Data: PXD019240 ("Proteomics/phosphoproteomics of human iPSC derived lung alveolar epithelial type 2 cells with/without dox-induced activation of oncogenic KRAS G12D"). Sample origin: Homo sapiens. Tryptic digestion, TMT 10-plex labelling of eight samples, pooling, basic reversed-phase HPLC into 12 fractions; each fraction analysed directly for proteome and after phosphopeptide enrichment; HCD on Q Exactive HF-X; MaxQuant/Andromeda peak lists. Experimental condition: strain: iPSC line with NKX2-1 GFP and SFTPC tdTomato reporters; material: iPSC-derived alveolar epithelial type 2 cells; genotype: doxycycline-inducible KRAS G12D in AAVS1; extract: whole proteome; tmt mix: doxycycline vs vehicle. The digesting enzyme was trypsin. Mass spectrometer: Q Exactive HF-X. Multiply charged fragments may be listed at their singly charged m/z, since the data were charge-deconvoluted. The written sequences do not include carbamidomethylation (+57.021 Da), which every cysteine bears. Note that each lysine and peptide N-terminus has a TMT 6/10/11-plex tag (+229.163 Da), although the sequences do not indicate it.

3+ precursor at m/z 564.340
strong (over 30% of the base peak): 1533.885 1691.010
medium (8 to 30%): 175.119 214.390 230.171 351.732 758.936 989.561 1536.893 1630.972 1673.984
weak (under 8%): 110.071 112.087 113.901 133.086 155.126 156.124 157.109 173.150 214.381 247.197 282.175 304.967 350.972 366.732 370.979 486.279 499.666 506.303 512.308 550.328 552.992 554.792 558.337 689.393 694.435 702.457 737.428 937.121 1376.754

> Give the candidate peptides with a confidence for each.
KDQEAKER (0.98)

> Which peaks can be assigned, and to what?
immonium R-17 112.09, y1-18 157.11, y1 175.12, tag ion 230.17, b2^2+ 351.73, y4^2+ 366.73, y6-18^2+ 486.28, p-18^3+ 558.34, b6^2+ 694.44, b2 702.46, y6 989.56, p 1691.01

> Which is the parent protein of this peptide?
Large ribosomal subunit protein mL40 (MRPL40, Q9NQ50), residues 60 to 67.

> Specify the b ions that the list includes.
b2 and b6.

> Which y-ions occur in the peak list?
y1, y4 and y6.

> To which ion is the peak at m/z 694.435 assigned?
The peak at m/z 694.435 belongs to b6^2+, i.e. the first 6 residues (KDQEAK), charge 2+.